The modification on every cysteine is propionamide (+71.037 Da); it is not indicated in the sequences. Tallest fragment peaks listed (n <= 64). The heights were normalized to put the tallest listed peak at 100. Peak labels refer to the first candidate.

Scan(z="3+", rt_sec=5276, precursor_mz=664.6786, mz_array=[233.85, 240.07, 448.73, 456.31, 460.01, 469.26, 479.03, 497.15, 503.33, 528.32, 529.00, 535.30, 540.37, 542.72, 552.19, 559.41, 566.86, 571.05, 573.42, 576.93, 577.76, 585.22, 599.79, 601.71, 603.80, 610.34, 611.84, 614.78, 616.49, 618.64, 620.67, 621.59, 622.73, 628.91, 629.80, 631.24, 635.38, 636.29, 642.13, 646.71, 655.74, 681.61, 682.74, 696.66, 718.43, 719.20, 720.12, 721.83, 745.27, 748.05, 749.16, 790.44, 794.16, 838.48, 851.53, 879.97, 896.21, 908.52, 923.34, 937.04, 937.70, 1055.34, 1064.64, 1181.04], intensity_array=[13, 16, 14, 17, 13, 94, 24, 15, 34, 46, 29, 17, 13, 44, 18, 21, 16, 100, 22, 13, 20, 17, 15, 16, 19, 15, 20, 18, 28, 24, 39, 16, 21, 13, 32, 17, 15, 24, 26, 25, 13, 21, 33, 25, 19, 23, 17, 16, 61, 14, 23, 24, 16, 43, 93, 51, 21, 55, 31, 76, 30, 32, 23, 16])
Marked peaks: 469.26 [b8++], 503.33 [y5], 528.32 [y10++], 542.72 [b9++], 577.76 [y11++], 599.79 [b11++], 631.24 [y6], 681.61 [b12++], 745.27 [b13++], 794.16 [b14++], 838.48 [b7], 851.53 [y8], 879.97 [b16++], 908.52 [y9], 923.34 [b17++], 937.70 [b8], 1055.34 [y10]
Interpretation: REQPDIVVFGGYQPTASK, probability 99%
Modifications: none
Formula: C89H138N24O28
Monoisotopic mass: 1991.0112 Da
Mass error: +1.4 ppm
Intensity explained: 40%
Bonds covered: 10 of 17
Source protein: Branched-chain amino acid ABC transporter substrate-binding protein (Defa_08580, A0ABQ0E7C3)
Observed mass: 1991.014 Da

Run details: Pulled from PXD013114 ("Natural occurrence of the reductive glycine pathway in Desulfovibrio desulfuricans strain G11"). The sample analysed here came from Desulfovibrio falkowii. Recorded for this sample: strain: G11 (DSM 7057); material: cells; medium: heterotrophic (acetate/H2/CO2/sulphate); time: late exponential phase. enzyme=trypsin. Instrument used: LTQ Orbitrap. Fragmentation used: CID. The fragment scans are low resolution (about ±0.5 m/z).